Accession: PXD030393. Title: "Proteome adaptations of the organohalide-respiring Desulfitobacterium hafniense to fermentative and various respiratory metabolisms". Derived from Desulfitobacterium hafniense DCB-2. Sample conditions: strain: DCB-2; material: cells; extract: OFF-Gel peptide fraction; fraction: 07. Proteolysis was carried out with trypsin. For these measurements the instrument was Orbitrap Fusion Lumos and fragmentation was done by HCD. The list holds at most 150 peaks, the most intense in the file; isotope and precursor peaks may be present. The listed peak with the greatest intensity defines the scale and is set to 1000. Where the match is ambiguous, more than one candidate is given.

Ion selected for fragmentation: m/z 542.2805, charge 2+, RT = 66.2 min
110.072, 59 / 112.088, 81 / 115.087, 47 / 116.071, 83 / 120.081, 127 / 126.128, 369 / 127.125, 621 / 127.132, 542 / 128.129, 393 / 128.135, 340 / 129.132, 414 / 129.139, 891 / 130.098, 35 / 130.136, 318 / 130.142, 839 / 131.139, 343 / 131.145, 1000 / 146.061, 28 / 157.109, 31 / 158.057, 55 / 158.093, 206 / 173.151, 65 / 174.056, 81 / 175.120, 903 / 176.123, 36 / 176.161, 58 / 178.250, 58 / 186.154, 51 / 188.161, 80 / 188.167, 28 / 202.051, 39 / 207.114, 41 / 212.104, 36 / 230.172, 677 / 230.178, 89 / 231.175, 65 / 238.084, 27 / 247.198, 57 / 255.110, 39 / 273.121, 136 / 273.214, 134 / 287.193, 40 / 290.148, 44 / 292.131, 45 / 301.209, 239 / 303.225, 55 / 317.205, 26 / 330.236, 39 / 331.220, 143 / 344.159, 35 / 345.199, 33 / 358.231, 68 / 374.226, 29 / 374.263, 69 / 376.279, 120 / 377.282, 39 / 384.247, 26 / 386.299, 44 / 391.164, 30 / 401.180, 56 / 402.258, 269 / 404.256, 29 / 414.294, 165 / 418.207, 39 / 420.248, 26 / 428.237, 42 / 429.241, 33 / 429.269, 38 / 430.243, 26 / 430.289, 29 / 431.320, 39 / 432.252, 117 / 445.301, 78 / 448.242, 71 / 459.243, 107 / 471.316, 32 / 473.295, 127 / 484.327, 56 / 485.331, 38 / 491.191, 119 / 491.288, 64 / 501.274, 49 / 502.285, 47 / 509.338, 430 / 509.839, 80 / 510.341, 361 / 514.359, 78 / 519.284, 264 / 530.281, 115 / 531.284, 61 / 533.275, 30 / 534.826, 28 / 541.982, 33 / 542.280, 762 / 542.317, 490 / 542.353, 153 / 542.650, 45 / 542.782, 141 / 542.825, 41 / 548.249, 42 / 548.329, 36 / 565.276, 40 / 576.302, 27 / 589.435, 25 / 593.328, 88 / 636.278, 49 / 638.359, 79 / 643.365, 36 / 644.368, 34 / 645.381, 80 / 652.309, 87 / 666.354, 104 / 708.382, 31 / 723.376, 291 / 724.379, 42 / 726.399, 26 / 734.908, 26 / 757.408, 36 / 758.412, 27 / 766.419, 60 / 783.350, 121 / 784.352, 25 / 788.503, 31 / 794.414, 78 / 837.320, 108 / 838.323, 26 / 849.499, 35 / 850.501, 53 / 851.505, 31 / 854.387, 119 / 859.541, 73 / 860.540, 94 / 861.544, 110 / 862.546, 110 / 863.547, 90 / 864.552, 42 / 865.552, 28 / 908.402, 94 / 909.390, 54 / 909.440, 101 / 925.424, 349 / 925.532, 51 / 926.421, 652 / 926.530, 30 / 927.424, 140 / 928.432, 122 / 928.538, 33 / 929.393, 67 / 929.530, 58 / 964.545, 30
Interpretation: (+229.16)-AMSFGADR (0.99)
Modified residues: a TMT 6/10/11-plex tag on the N-terminus
Formula: C43[13C]4H75N12[15N]O14S
Monoisotopic mass: 1082.5382 Da
Bond coverage: 7 of 7
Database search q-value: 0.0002
From protein: Electron transfer flavoprotein small subunit (Dhaf_2776, B8FX81)
Taxon: Desulfitobacterium hafniense
Residues whose order the peaks leave open: none
Ion assignments: 112.088: Imm-R-NH3, 120.081: Imm-F, 126.128: tag reporter, 127.125: tag reporter, 127.132: tag reporter, 128.129: tag reporter, 128.135: tag reporter, 129.132: tag reporter, 129.139: tag reporter, 130.136: tag reporter, 130.142: tag reporter, 131.139: tag reporter, 131.145: tag reporter, 157.109: y1-H2O+, 158.093: y1-NH3+, 175.120: y1+, 176.123: y1+ M+1, 230.172: cleaved tag, 231.175: cleaved tag M+1, 273.121: y2-NH3+, 273.214: a1+, 290.148: y2+, 292.131: int SFG, 301.209: b1+, 344.159: y3-NH3+, 391.164: int FGAD, 401.180: y4-NH3+, 404.256: a2+, 418.207: y4+, 432.252: b2+, 491.288: a3+, 501.274: b3-H2O+, 519.284: b3+, 533.275: parent-H2O++, 542.280: parent++, 548.249: y5-NH3+, 565.276: y5+, 638.359: a4+, 652.309: y6+, 666.354: b4+, 723.376: b5+, 724.379: b5+ M+1, 766.419: a6+, 783.350: y7+, 784.352: y7+ M+1, 794.414: b6+, 909.440: b7+
Likely interfering peptide: (+229.16)-DNALNPERPVLR, 3+, precursor 541.65. Ions: 459.243: b2+, 484.327: y4+, 530.281: b3+, 643.365: b4+, 757.408: b5+